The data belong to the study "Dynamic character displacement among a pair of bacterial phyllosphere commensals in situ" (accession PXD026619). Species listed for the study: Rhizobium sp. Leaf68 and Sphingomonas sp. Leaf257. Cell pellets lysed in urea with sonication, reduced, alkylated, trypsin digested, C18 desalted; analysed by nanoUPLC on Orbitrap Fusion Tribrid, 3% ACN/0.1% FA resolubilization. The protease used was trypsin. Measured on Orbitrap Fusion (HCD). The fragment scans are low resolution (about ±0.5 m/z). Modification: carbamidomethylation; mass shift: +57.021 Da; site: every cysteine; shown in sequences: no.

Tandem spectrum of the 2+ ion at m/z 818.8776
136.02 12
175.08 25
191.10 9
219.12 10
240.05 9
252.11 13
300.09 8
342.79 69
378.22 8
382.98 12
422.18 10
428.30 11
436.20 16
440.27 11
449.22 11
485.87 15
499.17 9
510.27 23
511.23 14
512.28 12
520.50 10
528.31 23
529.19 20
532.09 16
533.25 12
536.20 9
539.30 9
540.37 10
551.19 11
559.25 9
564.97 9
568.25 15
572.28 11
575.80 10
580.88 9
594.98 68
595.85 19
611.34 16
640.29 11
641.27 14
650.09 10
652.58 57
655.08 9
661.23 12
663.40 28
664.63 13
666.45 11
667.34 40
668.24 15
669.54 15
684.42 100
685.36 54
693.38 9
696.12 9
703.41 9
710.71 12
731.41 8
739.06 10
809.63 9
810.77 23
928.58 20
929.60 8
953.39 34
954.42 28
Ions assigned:
* 175.08 = y1
* 684.42 = y6
* 485.87 = y10²⁺
* 594.98 = y12²⁺
* 652.58 = y13²⁺
* 219.12 = b2
* 449.22 = b4
* 667.34 = b6
* 953.39 = b10
* 428.30 = y3-NH3
* 191.10 = a2
* 568.25 = a5
* 668.24 = b6 isotope
* 685.36 = y6 isotope
What it could be:
1. AFDDFAGGGDPAANRR: 99%
Theoretical neutral mass: 1635.7390 Da; Error: +1.0 ppm; Matched intensity: 40%; Bond coverage: 6 of 15; Order taken from the database: A1-F2, F5-A6, G7-D10, P11-R15